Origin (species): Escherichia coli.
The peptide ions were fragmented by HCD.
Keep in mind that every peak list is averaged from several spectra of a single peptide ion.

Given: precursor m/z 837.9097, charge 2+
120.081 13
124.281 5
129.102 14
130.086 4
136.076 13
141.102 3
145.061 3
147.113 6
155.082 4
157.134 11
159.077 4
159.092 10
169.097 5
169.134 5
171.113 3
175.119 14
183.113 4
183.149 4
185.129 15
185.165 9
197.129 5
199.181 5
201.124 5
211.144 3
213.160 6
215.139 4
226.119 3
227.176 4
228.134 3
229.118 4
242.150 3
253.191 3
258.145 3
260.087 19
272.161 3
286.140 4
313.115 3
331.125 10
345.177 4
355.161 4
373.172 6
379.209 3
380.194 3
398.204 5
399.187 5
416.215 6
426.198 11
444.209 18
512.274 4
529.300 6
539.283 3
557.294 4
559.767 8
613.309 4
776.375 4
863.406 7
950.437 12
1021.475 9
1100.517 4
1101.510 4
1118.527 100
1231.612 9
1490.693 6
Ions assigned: 175.119 [y1], 379.209 [y3], 613.309 [y5], 776.375 [y6], 863.406 [y7], 950.437 [y8], 1021.475 [y9], 1118.527 [y10], 559.767 [y10++], 1231.612 [y11], 1490.693 [y14], 185.129 [b2], 272.161 [b3], 444.209 [b5], 557.294 [b6], 1100.517 [y10-H2O], 1101.510 [y10-NH3], 426.198 [b5-H2O], 539.283 [b6-H2O], 157.134 [a2], 416.215 [a5], 529.300 [a6], 141.102 [int(PA-CO)], 145.061 [int(SG)], 159.077 [int(AS)], 169.097 [int(PA)], 183.149 [int(LP-CO)], 201.124 [int(DL-CO)], 211.144 [int(LP)], 229.118 [int(DL)], 260.087 [int(SGD)], 286.140 [int(GDL)], 331.125 [int(ASGD)], 373.172 [int(SGDL)], 120.081 [Imm-F], 136.076 [Imm-Y]
Leading candidate: IASGDLPASSYSFGFR
ID confidence: very strong
Mods: none | Formula: C76H111N19O24 | Theoretical neutral mass: 1673.8049 Da | Matched intensity: 73% | Bond coverage: 11 of 15 | Source protein: Protein YnjB (ynjB, P76223) | Protein positions: 276-291 | Species: Escherichia coli | Residues the ladder does not order: I1-A2, G4-D5, S12-F13, G14-F15